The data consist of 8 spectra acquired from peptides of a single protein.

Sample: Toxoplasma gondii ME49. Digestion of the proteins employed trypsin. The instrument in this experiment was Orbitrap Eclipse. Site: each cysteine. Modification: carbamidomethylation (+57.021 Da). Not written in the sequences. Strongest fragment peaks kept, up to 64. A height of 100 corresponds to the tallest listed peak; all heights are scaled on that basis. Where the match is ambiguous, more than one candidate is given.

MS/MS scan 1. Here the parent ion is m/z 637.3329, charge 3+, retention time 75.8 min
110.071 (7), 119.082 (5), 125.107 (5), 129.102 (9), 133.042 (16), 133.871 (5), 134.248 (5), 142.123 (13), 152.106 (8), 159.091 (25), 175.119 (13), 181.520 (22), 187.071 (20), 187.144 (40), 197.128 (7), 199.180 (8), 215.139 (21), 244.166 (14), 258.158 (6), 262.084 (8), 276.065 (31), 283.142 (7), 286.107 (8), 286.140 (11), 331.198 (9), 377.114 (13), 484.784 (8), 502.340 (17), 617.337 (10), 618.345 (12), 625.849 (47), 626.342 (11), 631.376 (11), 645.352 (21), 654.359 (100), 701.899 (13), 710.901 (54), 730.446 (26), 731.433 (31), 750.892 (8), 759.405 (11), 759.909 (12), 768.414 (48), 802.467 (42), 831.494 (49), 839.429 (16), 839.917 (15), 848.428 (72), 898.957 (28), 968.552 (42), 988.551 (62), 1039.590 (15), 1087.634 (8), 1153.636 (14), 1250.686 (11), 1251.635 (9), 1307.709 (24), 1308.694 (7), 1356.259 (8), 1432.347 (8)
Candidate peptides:
#1 LTCDLGPNAHTVETLLR | almost certain
Interpreted peaks:
110.071 7 Imm-H
119.082 5 unknown
125.107 5 unknown
129.102 9 unknown
133.042 16 Imm-C(cam)
133.871 5 unknown
134.248 5 unknown
142.123 13 unknown
152.106 8 unknown
159.091 25 unknown
175.119 13 y1
181.520 22 unknown
187.071 20 unknown
187.144 40 a2
197.128 7 b2-H2O
199.180 8 unknown
215.139 21 b2
244.166 14 unknown
258.158 6 unknown
262.084 8 int. TC
276.065 31 int. CD
283.142 7 int. PNA
286.107 8 unknown
286.140 11 int. DLG
331.198 9 unknown
377.114 13 int. TCD
484.784 8 y8++
502.340 17 y4
617.337 10 y11-NH3++
618.345 12 unknown
625.849 47 y11++
626.342 11 unknown
631.376 11 y5
645.352 21 y12-H2O++
654.359 100 y12++
701.899 13 y13-H2O++
710.901 54 y13++
730.446 26 y6
731.433 31 unknown
750.892 8 unknown
759.405 11 y14-H2O++
759.909 12 y14-NH3++
768.414 48 y14++
802.467 42 unknown
831.494 49 y7
839.429 16 y15-H2O++
839.917 15 y15-NH3++
848.428 72 y15++
898.957 28 y16++
968.552 42 y8
988.551 62 unknown
1039.590 15 y9
1087.634 8 unknown
1153.636 14 y10
1250.686 11 y11
1251.635 9 unknown
1307.709 24 y12
1308.694 7 unknown
1356.259 8 unknown
1432.347 8 unknown

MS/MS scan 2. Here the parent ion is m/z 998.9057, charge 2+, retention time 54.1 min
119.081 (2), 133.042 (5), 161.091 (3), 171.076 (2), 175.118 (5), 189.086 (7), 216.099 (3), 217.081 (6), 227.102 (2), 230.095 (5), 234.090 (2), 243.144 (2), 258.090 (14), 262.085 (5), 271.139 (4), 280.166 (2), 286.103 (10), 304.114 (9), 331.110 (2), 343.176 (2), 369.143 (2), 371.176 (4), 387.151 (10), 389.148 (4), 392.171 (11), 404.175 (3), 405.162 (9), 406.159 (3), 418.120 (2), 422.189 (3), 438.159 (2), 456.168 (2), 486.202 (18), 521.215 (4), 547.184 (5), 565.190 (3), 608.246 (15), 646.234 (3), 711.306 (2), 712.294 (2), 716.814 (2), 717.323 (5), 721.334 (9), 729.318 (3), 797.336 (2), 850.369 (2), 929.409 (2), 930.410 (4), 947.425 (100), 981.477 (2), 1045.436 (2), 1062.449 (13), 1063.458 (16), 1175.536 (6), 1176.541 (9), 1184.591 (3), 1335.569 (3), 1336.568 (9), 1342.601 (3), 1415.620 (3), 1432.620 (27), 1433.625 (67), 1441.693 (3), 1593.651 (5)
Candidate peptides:
#1 TSDTCPCLDPEISEGCR | almost certain
Interpreted peaks:
119.081 2 unknown
133.042 5 Imm-C(cam)
161.091 3 a2
171.076 2 b2-H2O
175.118 5 y1
189.086 7 b2
216.099 3 unknown
217.081 6 int. DT
227.102 2 int. PE
230.095 5 int. CP-CO
234.090 2 int. TC-CO
243.144 2 unknown
258.090 14 int. CP
262.085 5 int. TC
271.139 4 unknown
280.166 2 unknown
286.103 10 b3-H2O
304.114 9 b3
331.110 2 unknown
343.176 2 unknown
369.143 2 unknown
371.176 4 int. PCL
387.151 10 b4-H2O
389.148 4 int. CLD
392.171 11 y3
404.175 3 unknown
405.162 9 b4
406.159 3 unknown
418.120 2 int. CPC
422.189 3 unknown
438.159 2 unknown
456.168 2 unknown
486.202 18 int. PCLD
521.215 4 y4
547.184 5 b5-H2O
565.190 3 b5
608.246 15 y5
646.234 3 unknown
711.306 2 unknown
712.294 2 int. PCLDPE
716.814 2 y12++
717.323 5 unknown
721.334 9 y6
729.318 3 unknown
797.336 2 unknown
850.369 2 y7
929.409 2 y8-H2O
930.410 4 unknown
947.425 100 y8
981.477 2 unknown
1045.436 2 y9-NH3
1062.449 13 y9
1063.458 16 y9 isotope
1175.536 6 y10
1176.541 9 unknown
1184.591 3 unknown
1335.569 3 y11
1336.568 9 unknown
1342.601 3 unknown
1415.620 3 unknown
1432.620 27 y12
1433.625 67 unknown
1441.693 3 unknown
1593.651 5 unknown

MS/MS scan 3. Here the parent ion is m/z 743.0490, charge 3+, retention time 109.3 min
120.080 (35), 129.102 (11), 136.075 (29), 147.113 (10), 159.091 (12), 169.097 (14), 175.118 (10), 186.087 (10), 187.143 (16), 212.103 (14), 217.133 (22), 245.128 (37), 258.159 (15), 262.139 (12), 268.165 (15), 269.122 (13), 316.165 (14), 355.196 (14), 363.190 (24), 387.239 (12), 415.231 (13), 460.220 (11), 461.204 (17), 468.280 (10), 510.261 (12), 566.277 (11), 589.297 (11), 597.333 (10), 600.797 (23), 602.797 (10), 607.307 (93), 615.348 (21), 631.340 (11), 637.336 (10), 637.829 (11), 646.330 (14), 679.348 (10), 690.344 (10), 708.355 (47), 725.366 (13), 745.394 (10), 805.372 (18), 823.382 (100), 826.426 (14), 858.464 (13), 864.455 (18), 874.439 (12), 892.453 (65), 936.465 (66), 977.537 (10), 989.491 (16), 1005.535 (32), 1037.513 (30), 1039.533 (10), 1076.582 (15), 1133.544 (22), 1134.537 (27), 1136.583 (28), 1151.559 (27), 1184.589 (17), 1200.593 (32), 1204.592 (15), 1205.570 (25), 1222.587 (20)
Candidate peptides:
#1 FPAVSLYGGIANTLDTPFTDK | almost certain
Interpreted peaks:
120.080 35 Imm-F
129.102 11 y1-H2O
136.075 29 Imm-Y
147.113 10 y1
159.091 12 unknown
169.097 14 int. PA
175.118 10 unknown
186.087 10 int. AN
187.143 16 unknown
212.103 14 unknown
217.133 22 a2
245.128 37 b2
258.159 15 unknown
262.139 12 y2
268.165 15 int. PAV
269.122 13 unknown
316.165 14 b3
355.196 14 int. PAVS
363.190 24 y3
387.239 12 a4
415.231 13 b4
460.220 11 y8-NH3++
461.204 17 int. DTPF
468.280 10 int. PAVSL
510.261 12 y4
566.277 11 unknown
589.297 11 y5-H2O
597.333 10 b6-H2O
600.797 23 unknown
602.797 10 y11-H2O++
607.307 93 y5
615.348 21 b6
631.340 11 int. PAVSLY
637.336 10 unknown
637.829 11 unknown
646.330 14 unknown
679.348 10 unknown
690.344 10 y6-H2O
708.355 47 y6
725.366 13 y14++
745.394 10 unknown
805.372 18 y7-H2O
823.382 100 y7
826.426 14 unknown
858.464 13 unknown
864.455 18 a9
874.439 12 b9-H2O
892.453 65 b9
936.465 66 y8
977.537 10 a10
989.491 16 unknown
1005.535 32 b10
1037.513 30 y9
1039.533 10 unknown
1076.582 15 b11
1133.544 22 y10-H2O
1134.537 27 y10-NH3
1136.583 28 unknown
1151.559 27 y10
1184.589 17 unknown
1200.593 32 unknown
1204.592 15 y11-H2O
1205.570 25 y11-NH3
1222.587 20 y11

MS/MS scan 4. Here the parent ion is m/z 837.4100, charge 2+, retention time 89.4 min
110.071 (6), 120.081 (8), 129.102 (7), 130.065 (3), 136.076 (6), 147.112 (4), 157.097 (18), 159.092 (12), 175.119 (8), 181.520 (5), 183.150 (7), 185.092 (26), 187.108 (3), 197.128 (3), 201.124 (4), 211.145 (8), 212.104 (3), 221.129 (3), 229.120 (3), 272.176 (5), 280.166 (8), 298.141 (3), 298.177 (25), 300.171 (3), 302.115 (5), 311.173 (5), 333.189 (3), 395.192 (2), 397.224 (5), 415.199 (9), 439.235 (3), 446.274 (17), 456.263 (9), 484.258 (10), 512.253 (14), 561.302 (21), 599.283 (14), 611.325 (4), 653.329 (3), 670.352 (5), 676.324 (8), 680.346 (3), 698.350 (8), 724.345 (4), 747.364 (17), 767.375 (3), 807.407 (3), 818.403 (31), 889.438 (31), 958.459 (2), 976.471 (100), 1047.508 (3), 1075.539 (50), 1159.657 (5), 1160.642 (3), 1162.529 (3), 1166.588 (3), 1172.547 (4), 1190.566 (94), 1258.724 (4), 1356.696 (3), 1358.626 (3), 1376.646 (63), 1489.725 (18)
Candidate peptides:
#1 SPLWDVSAAADDLTGR | almost certain
Interpreted peaks:
110.071 6 unknown
120.081 8 unknown
129.102 7 unknown
130.065 3 unknown
136.076 6 unknown
147.112 4 unknown
157.097 18 a2
159.092 12 Imm-W
175.119 8 y1
181.520 5 unknown
183.150 7 int. PL-CO
185.092 26 b2
187.108 3 int. VS
197.128 3 unknown
201.124 4 int. DL-CO
211.145 8 int. PL
212.104 3 unknown
221.129 3 unknown
229.120 3 int. DL
272.176 5 int. LW-CO
280.166 8 b3-H2O
298.141 3 unknown
298.177 25 b3
300.171 3 int. LW
302.115 5 int. WD
311.173 5 unknown
333.189 3 y3
395.192 2 unknown
397.224 5 int. PLW
415.199 9 int. LWD
439.235 3 unknown
446.274 17 y4
456.263 9 a4
484.258 10 b4
512.253 14 int. PLWD
561.302 21 y5
599.283 14 b5
611.325 4 unknown
653.329 3 unknown
670.352 5 a6
676.324 8 y6
680.346 3 b6-H2O
698.350 8 b6
724.345 4 unknown
747.364 17 y7
767.375 3 b7-H2O
807.407 3 unknown
818.403 31 y8
889.438 31 y9
958.459 2 y10-H2O
976.471 100 y10
1047.508 3 unknown
1075.539 50 y11
1159.657 5 unknown
1160.642 3 unknown
1162.529 3 unknown
1166.588 3 unknown
1172.547 4 y12-H2O
1190.566 94 y12
1258.724 4 unknown
1356.696 3 unknown
1358.626 3 y13-H2O
1376.646 63 y13
1489.725 18 y14

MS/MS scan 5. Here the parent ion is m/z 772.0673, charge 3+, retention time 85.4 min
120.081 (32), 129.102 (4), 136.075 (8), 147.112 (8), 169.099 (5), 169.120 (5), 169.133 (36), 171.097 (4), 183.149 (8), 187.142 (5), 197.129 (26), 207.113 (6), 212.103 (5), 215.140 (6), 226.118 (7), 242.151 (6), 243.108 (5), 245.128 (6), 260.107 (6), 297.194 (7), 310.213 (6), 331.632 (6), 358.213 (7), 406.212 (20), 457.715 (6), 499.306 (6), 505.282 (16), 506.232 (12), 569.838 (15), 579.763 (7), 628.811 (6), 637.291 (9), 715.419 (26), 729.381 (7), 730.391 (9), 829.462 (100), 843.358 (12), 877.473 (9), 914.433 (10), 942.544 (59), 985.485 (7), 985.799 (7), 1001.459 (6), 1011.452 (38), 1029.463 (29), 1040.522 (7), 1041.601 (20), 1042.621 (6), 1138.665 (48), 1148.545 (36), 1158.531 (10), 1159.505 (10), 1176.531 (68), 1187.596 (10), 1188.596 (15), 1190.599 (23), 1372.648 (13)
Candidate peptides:
#1 EENRQEGVSFPVLGGPIVCVK | almost certain
Interpreted peaks:
120.081 32 Imm-F
129.102 4 y1-H2O
136.075 8 unknown
147.112 8 y1
169.099 5 unknown
169.120 5 unknown
169.133 36 int. PV-CO
171.097 4 unknown
183.149 8 unknown
187.142 5 unknown
197.129 26 int. PV
207.113 6 unknown
212.103 5 int. GGP
215.140 6 unknown
226.118 7 unknown
242.151 6 unknown
243.108 5 unknown
245.128 6 int. FP
260.107 6 int. VC
297.194 7 unknown
310.213 6 int. PVL
331.632 6 unknown
358.213 7 y6++
406.212 20 y3
457.715 6 unknown
499.306 6 unknown
505.282 16 y4
506.232 12 b9-H2O++
569.838 15 y11++
579.763 7 b10-H2O++
628.811 6 unknown
637.291 9 b11++
715.419 26 y6
729.381 7 unknown
730.391 9 unknown
829.462 100 y8
843.358 12 b7
877.473 9 unknown
914.433 10 unknown
942.544 59 y9
985.485 7 unknown
985.799 7 unknown
1001.459 6 a9
1011.452 38 b9-H2O
1029.463 29 b9
1040.522 7 unknown
1041.601 20 y10
1042.621 6 unknown
1138.665 48 y11
1148.545 36 unknown
1158.531 10 b10-H2O
1159.505 10 b10-NH3
1176.531 68 b10
1187.596 10 unknown
1188.596 15 unknown
1190.599 23 unknown
1372.648 13 b12

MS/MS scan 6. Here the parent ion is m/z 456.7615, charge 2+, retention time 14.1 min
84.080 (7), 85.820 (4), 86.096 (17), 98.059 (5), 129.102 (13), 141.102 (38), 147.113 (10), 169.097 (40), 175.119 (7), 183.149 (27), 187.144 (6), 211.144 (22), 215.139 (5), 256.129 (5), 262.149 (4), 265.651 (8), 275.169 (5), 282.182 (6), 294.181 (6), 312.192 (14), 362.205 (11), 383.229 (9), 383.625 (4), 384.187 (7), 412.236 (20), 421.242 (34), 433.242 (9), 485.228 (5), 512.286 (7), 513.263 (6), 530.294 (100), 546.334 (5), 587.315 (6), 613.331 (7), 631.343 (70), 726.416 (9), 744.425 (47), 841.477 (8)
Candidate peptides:
#1 APLTPASQK | almost certain
Interpreted peaks:
84.080 7 Imm-K-NH3
85.820 4 unknown
86.096 17 Imm-L/I
98.059 5 unknown
129.102 13 y1-H2O
141.102 38 a2
147.113 10 y1
169.097 40 b2
175.119 7 unknown
183.149 27 int. PL-CO
187.144 6 int. LT-CO
211.144 22 int. PL
215.139 5 int. LT
256.129 5 int. PAS
262.149 4 unknown
265.651 8 y5++
275.169 5 y2
282.182 6 b3
294.181 6 int. PLT-H2O
312.192 14 int. PLT
362.205 11 y3
383.229 9 b4
383.625 4 unknown
384.187 7 int. PASQ
412.236 20 y8-H2O++
421.242 34 y8++
433.242 9 y4
485.228 5 unknown
512.286 7 y5-H2O
513.263 6 y5-NH3
530.294 100 y5
546.334 5 unknown
587.315 6 unknown
613.331 7 y6-H2O
631.343 70 y6
726.416 9 y7-H2O
744.425 47 y7
841.477 8 y8

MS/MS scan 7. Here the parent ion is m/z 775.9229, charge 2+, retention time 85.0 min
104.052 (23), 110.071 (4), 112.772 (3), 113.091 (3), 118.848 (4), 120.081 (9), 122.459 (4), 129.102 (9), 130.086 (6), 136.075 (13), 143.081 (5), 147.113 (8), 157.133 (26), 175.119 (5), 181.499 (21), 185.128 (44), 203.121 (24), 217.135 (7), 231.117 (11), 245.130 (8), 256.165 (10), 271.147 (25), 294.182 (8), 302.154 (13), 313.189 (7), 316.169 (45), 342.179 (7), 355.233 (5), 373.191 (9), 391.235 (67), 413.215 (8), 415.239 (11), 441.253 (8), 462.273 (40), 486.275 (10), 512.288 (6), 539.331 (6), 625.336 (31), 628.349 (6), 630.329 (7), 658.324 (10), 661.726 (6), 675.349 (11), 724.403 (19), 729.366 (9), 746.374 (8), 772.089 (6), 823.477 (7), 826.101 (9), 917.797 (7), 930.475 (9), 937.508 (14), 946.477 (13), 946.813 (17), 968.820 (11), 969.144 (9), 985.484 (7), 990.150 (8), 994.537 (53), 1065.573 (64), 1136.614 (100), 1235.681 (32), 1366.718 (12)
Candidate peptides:
#1 ALMVAAGNVVYAPFK | almost certain
Interpreted peaks:
104.052 23 Imm-M
110.071 4 unknown
112.772 3 unknown
113.091 3 unknown
118.848 4 unknown
120.081 9 Imm-F
122.459 4 unknown
129.102 9 y1-H2O
130.086 6 y1-NH3
136.075 13 Imm-Y
143.081 5 int. AA
147.113 8 y1
157.133 26 a2
175.119 5 unknown
181.499 21 unknown
185.128 44 b2
203.121 24 int. MV-CO
217.135 7 int. LM-CO
231.117 11 int. MV
245.130 8 int. LM
256.165 10 unknown
271.147 25 unknown
294.182 8 y2
302.154 13 int. MVA
313.189 7 int. NVV
316.169 45 b3
342.179 7 int. AGNV
355.233 5 unknown
373.191 9 int. MVAA
391.235 67 y3
413.215 8 unknown
415.239 11 b4
441.253 8 unknown
462.273 40 y4
486.275 10 b5
512.288 6 unknown
539.331 6 unknown
625.336 31 y5
628.349 6 unknown
630.329 7 unknown
658.324 10 unknown
661.726 6 unknown
675.349 11 y13-NH3++
724.403 19 y6
729.366 9 unknown
746.374 8 unknown
772.089 6 unknown
823.477 7 y7
826.101 9 unknown
917.797 7 unknown
930.475 9 unknown
937.508 14 y8
946.477 13 unknown
946.813 17 unknown
968.820 11 unknown
969.144 9 unknown
985.484 7 unknown
990.150 8 unknown
994.537 53 y9
1065.573 64 y10
1136.614 100 y11
1235.681 32 y12
1366.718 12 y13

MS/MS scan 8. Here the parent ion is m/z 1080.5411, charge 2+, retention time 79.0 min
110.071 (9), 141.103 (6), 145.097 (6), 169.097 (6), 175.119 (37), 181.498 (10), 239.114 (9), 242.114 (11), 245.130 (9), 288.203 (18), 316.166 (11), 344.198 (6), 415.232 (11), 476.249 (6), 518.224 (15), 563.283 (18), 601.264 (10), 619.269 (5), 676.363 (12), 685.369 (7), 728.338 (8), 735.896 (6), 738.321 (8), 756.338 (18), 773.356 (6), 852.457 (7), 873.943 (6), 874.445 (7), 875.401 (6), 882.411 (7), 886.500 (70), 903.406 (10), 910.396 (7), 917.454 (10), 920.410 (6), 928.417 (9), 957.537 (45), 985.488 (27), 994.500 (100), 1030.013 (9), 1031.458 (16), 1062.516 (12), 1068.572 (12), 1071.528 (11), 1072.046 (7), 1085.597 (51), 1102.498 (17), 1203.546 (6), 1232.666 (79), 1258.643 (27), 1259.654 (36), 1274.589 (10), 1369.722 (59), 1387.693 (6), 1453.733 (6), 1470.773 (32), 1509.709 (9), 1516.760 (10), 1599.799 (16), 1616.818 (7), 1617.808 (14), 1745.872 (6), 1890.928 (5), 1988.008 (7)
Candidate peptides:
#1 TAPGSFETHFQAPILSSVDR | almost certain
Interpreted peaks:
110.071 9 Imm-H
141.103 6 int. AP-CO
145.097 6 a2
169.097 6 int. AP
175.119 37 y1
181.498 10 unknown
239.114 9 int. TH
242.114 11 int. PGS
245.130 9 unknown
288.203 18 unknown
316.166 11 unknown
344.198 6 unknown
415.232 11 unknown
476.249 6 y4
518.224 15 int. PGSFE
563.283 18 y5
601.264 10 unknown
619.269 5 int. PGSFET
676.363 12 y6
685.369 7 y12++
728.338 8 unknown
735.896 6 y13++
738.321 8 unknown
756.338 18 unknown
773.356 6 b8-H2O
852.457 7 unknown
873.943 6 y15++
874.445 7 y15++ isotope
875.401 6 unknown
882.411 7 unknown
886.500 70 y8
903.406 10 unknown
910.396 7 b9-H2O
917.454 10 y16++
920.410 6 unknown
928.417 9 b9
957.537 45 y9
985.488 27 y18-H2O++
994.500 100 y18++
1030.013 9 y19++
1031.458 16 unknown
1062.516 12 unknown
1068.572 12 y10-NH3
1071.528 11 parent-H2O++
1072.046 7 parent-NH3++
1085.597 51 y10
1102.498 17 unknown
1203.546 6 b11
1232.666 79 y11
1258.643 27 unknown
1259.654 36 unknown
1274.589 10 b12
1369.722 59 y12
1387.693 6 unknown
1453.733 6 y13-NH3
1470.773 32 y13
1509.709 9 unknown
1516.760 10 unknown
1599.799 16 y14
1616.818 7 unknown
1617.808 14 unknown
1745.872 6 unknown
1890.928 5 y17
1988.008 7 y18

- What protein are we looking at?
  Transmembrane protein (TGME49_253370, S8GTD8).